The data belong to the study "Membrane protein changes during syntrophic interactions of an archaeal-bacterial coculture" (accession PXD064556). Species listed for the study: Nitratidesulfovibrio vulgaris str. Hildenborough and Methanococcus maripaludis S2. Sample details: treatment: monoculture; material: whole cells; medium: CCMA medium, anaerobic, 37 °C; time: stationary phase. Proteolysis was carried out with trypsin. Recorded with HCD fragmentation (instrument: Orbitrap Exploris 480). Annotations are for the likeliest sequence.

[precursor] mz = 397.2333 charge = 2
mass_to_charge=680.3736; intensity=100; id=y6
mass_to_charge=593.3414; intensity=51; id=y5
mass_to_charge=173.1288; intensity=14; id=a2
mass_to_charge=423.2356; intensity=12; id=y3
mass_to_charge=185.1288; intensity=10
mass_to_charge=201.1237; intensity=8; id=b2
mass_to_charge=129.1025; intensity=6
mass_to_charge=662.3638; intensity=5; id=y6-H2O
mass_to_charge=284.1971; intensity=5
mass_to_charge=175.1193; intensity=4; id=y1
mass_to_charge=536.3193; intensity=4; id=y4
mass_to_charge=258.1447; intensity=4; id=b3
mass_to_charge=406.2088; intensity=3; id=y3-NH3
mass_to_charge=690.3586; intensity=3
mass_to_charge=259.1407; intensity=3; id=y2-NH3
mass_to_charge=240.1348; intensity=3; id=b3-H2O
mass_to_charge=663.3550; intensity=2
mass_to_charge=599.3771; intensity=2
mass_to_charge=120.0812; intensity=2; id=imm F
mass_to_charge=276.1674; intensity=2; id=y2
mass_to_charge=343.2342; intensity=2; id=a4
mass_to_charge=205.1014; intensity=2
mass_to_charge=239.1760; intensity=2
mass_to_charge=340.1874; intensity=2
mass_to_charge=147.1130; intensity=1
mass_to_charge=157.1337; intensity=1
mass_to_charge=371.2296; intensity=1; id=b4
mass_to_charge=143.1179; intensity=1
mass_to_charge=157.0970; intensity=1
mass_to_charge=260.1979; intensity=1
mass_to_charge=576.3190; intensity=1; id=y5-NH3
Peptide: ISGLFTR
Match probability: 99%
Mods: none
Chemical formula: C36H60N10O10
Monoisotopic mass: 792.4494 Da
Mass error: +3.3 ppm
Explained intensity: 85%
Cleavages seen: 6 of 6
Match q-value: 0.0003
Taxon: Methanococcus maripaludis
Neutral mass: 792.452 Da
Stretches of unproven order: none